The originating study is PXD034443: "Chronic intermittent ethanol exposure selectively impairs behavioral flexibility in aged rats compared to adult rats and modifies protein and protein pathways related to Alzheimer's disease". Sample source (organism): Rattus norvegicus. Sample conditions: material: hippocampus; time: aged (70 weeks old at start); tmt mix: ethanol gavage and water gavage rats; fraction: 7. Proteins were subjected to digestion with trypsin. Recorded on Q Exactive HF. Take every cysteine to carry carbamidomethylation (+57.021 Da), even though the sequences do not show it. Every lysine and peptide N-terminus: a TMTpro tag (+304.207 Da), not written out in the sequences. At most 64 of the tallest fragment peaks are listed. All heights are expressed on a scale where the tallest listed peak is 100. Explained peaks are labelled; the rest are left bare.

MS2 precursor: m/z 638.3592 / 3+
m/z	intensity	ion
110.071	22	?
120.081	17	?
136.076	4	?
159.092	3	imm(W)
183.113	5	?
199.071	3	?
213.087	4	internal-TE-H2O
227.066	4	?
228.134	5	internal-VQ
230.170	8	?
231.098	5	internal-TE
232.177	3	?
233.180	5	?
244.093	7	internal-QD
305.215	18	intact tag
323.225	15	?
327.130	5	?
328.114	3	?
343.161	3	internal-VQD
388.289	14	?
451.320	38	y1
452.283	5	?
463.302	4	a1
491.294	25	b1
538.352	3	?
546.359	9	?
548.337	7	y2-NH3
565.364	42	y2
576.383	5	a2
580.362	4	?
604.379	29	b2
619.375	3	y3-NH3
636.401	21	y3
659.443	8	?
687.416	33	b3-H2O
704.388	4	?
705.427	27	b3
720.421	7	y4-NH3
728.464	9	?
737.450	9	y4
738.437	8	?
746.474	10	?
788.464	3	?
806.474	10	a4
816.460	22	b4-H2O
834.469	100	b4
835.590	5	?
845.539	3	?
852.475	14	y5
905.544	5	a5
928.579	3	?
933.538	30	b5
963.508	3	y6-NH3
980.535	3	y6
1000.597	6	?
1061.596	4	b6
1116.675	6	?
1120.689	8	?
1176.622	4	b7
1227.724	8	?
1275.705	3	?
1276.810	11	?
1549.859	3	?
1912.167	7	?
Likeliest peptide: WLTEVQDTANK
Confidence: firm
Precursor mass error: +0.3 ppm; Matched intensity: 68%; Backbone bonds with an ion: 10 of 10; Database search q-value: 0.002; From protein: Voltage-dependent L-type calcium channel subunit alpha-1C (Cacna1c, P22002); Residues: 581-591; Protein's organism: Rattus norvegicus; Observed mass: 1912.056 Da; Specificity: one end was not made by the enzyme; Order not fixed by the main ion series: none